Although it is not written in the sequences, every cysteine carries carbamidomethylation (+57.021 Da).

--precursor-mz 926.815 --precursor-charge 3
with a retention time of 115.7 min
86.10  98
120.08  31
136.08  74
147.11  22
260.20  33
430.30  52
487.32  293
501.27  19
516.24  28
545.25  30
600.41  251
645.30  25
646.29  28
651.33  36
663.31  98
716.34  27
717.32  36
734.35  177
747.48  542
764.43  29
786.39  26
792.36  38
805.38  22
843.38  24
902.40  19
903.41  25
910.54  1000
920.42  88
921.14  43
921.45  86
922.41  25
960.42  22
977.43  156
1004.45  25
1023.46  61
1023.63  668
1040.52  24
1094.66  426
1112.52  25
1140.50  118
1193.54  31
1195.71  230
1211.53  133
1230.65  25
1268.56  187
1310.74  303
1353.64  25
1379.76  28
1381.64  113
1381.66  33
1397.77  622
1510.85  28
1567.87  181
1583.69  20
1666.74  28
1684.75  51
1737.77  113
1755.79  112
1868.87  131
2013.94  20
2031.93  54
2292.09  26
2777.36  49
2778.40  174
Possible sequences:
  DGKNTFAGEGYAGLSDTALYFIGGIIK [probable]
Modified residues: none | Chemical formula: C127H192N30O40 | Monoisotopic mass: 2777.3912 Da | Intensity explained: 92% | Backbone bonds with an ion: 20 of 26 | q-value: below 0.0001 | Measured neutral mass: 2777.423 Da
Assignments: imm(L/I) = 86.10; imm(F) = 120.08; imm(Y) = 136.08; y1 = 147.11; y2 = 260.20; y4 = 430.30; y5 = 487.32; b5 = 516.24; y6 = 600.41; b6-H2O = 645.30; b6-NH3 = 646.29; b6 = 663.31; b7-H2O = 716.34; b7-NH3 = 717.32; b7 = 734.35; y7 = 747.48; b16++ = 792.36; b9-H2O = 902.40; y8 = 910.54; b9 = 920.42; parent-NH3+++ = 921.14; b10-NH3 = 960.42; b10 = 977.43; y9 = 1023.63; y10 = 1094.66; b11 = 1140.50; y11 = 1195.71; b12 = 1211.53; b13 = 1268.56; y12 = 1310.74; a14 = 1353.64; y13-H2O = 1379.76; b14 = 1381.64; y13 = 1397.77; y14 = 1510.85; y15 = 1567.87; b16 = 1583.69; b17-H2O = 1666.74; b17 = 1684.75; b18-H2O = 1737.77; b18 = 1755.79; b19 = 1868.87; b20-H2O = 2013.94; b20 = 2031.93; b22 = 2292.09; parent = 2778.40

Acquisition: Organism(s): Pseudomonas fluorescens. Experimental condition: material: cells; medium: BHI broth; time: 24 h growth; extract: whole-cell lysate, tryptic digest. The digesting enzyme was trypsin. Measured on TripleTOF 6600.